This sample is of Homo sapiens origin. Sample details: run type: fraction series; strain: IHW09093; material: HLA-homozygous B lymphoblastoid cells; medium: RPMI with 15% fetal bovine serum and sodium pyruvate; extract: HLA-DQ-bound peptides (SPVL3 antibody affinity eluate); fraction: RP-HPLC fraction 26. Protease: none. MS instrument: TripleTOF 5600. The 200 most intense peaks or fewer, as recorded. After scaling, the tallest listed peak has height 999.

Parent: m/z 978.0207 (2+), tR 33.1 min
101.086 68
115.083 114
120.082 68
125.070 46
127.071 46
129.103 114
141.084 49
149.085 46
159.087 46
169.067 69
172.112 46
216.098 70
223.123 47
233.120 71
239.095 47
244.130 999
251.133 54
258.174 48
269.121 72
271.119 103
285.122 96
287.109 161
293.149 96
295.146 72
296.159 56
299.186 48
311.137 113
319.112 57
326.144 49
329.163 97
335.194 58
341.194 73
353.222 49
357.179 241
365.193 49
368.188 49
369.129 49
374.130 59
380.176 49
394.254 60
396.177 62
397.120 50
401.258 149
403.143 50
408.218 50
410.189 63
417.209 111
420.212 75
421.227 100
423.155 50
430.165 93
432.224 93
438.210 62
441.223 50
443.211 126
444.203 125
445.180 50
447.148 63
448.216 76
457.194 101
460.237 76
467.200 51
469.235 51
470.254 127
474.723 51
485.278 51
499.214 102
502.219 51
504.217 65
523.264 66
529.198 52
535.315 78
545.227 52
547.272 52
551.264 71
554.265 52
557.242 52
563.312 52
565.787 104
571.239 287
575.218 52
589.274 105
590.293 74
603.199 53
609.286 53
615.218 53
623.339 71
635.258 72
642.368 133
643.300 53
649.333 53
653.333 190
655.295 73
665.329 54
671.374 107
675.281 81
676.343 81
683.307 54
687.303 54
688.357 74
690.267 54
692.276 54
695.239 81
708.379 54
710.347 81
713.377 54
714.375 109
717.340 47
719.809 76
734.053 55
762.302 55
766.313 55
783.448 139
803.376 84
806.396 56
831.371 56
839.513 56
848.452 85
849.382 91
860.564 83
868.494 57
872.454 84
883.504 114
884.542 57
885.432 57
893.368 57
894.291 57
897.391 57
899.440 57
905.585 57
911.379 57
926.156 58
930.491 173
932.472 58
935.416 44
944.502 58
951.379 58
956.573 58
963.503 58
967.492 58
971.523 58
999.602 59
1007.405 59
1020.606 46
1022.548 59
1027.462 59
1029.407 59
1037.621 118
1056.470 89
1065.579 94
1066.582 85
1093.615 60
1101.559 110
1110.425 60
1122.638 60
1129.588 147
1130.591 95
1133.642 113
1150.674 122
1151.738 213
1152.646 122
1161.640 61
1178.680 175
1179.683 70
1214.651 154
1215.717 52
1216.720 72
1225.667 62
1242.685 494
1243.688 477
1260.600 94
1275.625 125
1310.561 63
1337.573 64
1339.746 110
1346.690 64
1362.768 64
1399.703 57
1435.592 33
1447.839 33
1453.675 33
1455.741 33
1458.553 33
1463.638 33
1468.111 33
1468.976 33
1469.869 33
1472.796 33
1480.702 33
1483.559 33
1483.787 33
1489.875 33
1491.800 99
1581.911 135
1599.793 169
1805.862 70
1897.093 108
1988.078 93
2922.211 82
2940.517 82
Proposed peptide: RMATPLLM[+15.9949]QALPMGALPQ
Estimated probability: 0.90
Modifications: oxidation on M8 | Share of listed intensity explained: 21% | Cleavages seen: 8 of 17 | Organism: Homo sapiens | Neutral mass: 1954.027 Da | Stretches of unproven order: R1-T4, P5-L7, Q9-A10, G14-L16, P17-Q18
Peak identities:
244.130,y2
271.119,b2-NH3
443.211,b4-NH3
460.237,b4
485.278,y5
653.333,b6-NH3
713.377,y7
783.448,b7
930.491,b8
1129.588,b10
1130.591,b10 13C
1178.680,b11-CH4SO
1179.683,b11-CH4SO 13C
1225.667,b11-NH3
1242.685,b11
1243.688,b11 13C
1339.746,b12